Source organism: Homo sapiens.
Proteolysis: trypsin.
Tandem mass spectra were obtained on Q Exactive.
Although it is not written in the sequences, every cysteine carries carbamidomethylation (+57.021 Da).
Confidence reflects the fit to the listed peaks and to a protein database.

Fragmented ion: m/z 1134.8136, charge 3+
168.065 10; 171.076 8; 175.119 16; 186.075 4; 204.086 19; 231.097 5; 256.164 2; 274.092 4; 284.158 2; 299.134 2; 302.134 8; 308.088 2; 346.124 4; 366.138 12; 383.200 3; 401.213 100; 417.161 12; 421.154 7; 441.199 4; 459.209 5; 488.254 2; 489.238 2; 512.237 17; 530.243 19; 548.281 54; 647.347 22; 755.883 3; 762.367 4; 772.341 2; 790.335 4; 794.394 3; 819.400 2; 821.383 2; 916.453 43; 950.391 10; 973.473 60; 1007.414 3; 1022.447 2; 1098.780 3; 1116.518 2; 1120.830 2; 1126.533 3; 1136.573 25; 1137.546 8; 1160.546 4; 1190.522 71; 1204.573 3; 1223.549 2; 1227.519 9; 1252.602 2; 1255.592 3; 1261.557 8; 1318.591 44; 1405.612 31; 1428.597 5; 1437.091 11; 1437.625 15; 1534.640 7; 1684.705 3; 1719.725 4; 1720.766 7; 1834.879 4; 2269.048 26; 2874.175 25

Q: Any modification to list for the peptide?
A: No modification to report.

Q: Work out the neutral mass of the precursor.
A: The expression (m/z − 1.00728) × 3 evaluates to 3401.419 Da.

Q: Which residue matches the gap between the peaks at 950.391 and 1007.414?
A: The gap is 57.023, which matches glycine (G), residue mass 57.021.

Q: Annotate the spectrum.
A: 175.119 = y1 +R, 401.213 = y3 +PE, 548.281 = y4 +F, 647.347 = y5 +V, 762.367 = y6 +D, 819.400 = y7 +G, 916.453 = y8 +P, 973.473 = y9 +G, 1190.522 = y11 +GC, 1261.557 = y12 +A, 1318.591 = y13 +G, 1405.612 = y14 +S, 1534.640 = y15 +E, 1719.725 = y17 +GQ, 1437.091 = y27++, 459.209 = b4, 530.243 = b5 +A, 950.391 = b8 +PYC, 1007.414 = b9 +G, 383.200 = y3-H2O, 1428.597 = y27-NH3++, 441.199 = b4-H2O, 512.237 = b5-H2O, 772.341 = b7-H2O, 231.097 = int TE, 302.134 = int TEA, 346.124 = int DTE, 417.161 = int DTEA, 421.154 = int PYC

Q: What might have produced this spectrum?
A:
1. LDTEAPYCGPSSYNQGQESGAGCGPGDVFPER - firm